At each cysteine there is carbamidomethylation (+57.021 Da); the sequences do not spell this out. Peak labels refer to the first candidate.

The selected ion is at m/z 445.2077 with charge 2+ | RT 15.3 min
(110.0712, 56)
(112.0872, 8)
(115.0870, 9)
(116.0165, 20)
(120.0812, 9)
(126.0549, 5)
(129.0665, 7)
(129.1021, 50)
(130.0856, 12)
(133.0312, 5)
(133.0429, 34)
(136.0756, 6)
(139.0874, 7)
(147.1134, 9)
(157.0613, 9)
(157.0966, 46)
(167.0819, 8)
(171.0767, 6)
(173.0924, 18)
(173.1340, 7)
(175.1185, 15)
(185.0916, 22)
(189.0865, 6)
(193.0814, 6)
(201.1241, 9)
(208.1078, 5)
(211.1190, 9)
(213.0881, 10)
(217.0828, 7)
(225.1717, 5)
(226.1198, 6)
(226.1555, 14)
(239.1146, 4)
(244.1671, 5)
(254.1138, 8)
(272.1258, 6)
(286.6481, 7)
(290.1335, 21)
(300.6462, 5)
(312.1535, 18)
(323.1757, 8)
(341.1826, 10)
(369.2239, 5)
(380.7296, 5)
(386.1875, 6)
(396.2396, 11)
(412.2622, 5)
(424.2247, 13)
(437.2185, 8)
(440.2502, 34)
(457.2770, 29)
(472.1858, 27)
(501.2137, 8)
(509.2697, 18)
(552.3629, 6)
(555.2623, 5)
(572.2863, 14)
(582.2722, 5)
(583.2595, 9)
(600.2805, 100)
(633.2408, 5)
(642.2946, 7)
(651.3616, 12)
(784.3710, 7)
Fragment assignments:
- imm(C(cam)), 133.04
- y2, 193.08
- b2, 226.16
- y3-18, 272.13
- y3, 290.13
- b5^2+, 300.65
- int. PDV, 312.15
- b3-18, 323.18
- b3, 341.18
- b4, 440.25
- int. PDVC, 472.19
- a5, 572.29
- b5-18, 582.27
- b5-17, 583.26
- b5, 600.28
- b7, 784.37
Best match: KPDVCPSS (secure)
Modifications: only the fixed ones; Molecular formula: C36H60N10O14S; Calculated mass: 888.4011 Da; Mass error: -0.3 ppm; Bond coverage: 6 of 7; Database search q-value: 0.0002

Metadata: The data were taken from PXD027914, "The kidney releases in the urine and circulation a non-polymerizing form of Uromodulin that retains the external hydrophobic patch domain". This one is from Homo sapiens. Experimental condition: material: urine; method: Orbitrap Exploris 480, FAIMS 3 compensation voltages, 180 min gradient. Peptides were produced with trypsin as the protease. Spectra were acquired by HCD fragmentation.